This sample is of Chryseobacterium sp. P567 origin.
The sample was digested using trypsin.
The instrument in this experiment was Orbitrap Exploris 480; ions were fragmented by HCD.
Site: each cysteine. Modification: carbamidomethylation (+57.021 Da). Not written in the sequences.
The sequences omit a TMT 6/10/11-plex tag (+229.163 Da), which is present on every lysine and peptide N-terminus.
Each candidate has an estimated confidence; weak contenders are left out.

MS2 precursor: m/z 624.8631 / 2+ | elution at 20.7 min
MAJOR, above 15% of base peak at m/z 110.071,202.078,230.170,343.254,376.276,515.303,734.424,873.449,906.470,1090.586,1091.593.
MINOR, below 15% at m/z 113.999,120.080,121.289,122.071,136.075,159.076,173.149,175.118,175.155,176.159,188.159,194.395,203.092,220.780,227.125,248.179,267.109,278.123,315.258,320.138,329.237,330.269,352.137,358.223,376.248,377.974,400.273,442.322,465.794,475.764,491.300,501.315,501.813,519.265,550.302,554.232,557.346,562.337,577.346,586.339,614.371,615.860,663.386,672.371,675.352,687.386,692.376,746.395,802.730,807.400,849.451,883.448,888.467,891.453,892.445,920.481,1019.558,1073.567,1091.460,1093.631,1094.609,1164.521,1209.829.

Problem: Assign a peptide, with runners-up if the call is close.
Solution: {"LGDATADK": "99%"}

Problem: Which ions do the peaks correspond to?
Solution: y1 = 376.276 | y2 = 491.300 | y3 = 562.337 | y4 = 663.386 | y5 = 734.424 | y6 = 849.451 | y7 = 906.470 | b1 = 343.254 | b2 = 400.273 | b3 = 515.303 | b4 = 586.339 | b5 = 687.386 | b7 = 873.449 | y7-H2O = 888.467 | a1 = 315.258 | p-H2O^2 = 615.860 | whole tag = 230.170

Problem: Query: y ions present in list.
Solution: y1, y2, y3, y4, y5, y6 and y7.